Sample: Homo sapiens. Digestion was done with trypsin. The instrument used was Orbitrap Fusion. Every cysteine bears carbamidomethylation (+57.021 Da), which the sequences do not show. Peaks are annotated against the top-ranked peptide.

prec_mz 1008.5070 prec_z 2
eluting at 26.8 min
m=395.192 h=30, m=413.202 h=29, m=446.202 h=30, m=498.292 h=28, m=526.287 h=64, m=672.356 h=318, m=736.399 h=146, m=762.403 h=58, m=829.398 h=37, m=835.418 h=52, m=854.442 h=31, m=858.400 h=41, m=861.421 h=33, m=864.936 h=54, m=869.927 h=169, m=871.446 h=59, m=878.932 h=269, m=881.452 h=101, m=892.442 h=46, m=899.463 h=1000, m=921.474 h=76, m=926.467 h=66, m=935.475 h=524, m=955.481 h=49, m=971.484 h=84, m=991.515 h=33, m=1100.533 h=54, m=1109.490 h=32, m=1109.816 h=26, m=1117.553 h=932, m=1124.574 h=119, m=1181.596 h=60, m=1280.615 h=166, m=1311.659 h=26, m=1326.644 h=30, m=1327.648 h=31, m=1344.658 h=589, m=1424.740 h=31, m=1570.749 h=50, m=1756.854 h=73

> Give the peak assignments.
413.20 = internal PESV | 446.20 = internal YPQG | 526.29 = internal PESVI | 672.36 = y6 | 736.40 = b6 | 829.40 = b14 2+ | 835.42 = y7 | 869.93 = b15-H2O 2+ | 878.93 = b15 2+ | 881.45 = b7-H2O | 892.44 = y8 | 899.46 = b7 | 926.47 = b16-H2O 2+ | 935.48 = b16 2+ | 1100.53 = y10-NH3 | 1117.55 = y10 | 1124.57 = b9 | 1181.60 = b10 | 1280.62 = y11 | 1326.64 = b11-H2O | 1327.65 = b11-H2O isotope | 1344.66 = b11 | 1570.75 = b13 | 1756.85 = b15

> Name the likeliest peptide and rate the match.
1. HKLDELYPQGYPESVIQ 0.99

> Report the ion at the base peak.
mz=899.463; ion=b7; description=the first 7 residues (HKLDELY), charge 1+

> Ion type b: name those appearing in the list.
b6, b7, b9, b10, b11, b13, b14, b15 and b16.

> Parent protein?
Mesothelin (MSLN, Q13421), residues 354 to 370.

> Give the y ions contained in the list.
y6, y7, y8, y10 and y11.